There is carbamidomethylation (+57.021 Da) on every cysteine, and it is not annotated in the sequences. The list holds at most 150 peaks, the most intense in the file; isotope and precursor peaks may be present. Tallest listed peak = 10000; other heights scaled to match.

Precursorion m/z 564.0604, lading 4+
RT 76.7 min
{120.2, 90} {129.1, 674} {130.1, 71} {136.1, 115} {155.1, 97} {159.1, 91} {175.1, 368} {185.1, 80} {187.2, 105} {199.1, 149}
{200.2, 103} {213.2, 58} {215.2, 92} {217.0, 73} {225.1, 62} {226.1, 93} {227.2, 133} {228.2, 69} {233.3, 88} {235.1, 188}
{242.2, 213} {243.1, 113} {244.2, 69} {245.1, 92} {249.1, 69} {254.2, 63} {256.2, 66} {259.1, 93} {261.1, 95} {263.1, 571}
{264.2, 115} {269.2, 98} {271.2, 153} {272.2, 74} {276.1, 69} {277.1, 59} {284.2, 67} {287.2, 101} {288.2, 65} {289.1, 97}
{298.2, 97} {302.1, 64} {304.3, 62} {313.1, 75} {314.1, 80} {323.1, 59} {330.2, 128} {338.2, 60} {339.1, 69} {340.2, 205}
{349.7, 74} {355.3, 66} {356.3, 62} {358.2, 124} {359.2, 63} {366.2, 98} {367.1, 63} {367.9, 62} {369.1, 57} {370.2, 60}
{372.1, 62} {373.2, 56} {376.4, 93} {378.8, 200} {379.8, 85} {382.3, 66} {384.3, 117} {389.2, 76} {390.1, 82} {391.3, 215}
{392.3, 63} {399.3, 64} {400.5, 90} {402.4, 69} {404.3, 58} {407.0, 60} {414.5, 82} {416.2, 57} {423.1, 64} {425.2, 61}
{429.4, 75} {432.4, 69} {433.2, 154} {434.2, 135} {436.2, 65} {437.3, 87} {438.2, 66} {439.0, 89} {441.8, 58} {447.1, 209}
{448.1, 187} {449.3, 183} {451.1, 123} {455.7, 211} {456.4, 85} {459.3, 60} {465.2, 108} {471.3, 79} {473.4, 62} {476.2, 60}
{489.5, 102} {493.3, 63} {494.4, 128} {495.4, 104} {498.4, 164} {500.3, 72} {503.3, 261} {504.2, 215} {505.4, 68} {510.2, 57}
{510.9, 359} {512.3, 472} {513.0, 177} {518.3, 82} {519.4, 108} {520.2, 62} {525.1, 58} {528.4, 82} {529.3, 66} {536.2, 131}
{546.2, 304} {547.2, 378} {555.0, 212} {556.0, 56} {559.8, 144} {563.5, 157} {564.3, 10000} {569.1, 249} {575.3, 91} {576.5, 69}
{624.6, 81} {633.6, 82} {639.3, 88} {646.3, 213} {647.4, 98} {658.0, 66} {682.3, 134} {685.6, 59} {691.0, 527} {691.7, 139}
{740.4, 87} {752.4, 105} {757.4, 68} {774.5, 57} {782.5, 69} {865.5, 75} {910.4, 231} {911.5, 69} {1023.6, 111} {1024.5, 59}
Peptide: EKRPEAAQLLEDVQAALKPF
Probability: 0.99
Other possibilities: none
Mods: none
Molecular formula: C101H165N27O31
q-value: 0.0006
Organism: Homo sapiens
Cleavage: one end was not made by the enzyme
Order taken from the database: E1-Q8, E11-D12, P19-F20
Annotation: 245.1 y2-H2O, 263.1 y2, 391.3 y3, 392.3 y3 iso1, 455.7 b8^2+, 493.3 b4-H2O, 504.2 y4, 505.4 y4 iso1, 512.3 b9^2+, 569.1 b10^2+, 575.3 y5, 646.3 y6, 647.4 y6 iso1, 691.0 b12^2+, 740.4 b13^2+, 910.4 b8, 911.5 b8 iso1

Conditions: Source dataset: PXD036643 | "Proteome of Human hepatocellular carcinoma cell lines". The biological source of the sample is Homo sapiens. Cells lysed in T-PER with sonication, FASP trypsin digestion, high-pH reversed-phase tip fractionation into six fractions; nanoLC C18 80-min gradient on Orbitrap Fusion Lumos, DDA with HCD and ion-trap MS2. Conditions of this sample: run type: fraction series; strain: HCCLM3; material: cultured cells; health: hepatocellular carcinoma; medium: DMEM with 10% fetal bovine serum; extract: whole-cell lysate tryptic peptides, high-pH reversed-phase fractionated; fraction: 1. Digested with trypsin. Precursor fragmentation: HCD. Fragments were measured at unit resolution, so match them within 0.5 m/z.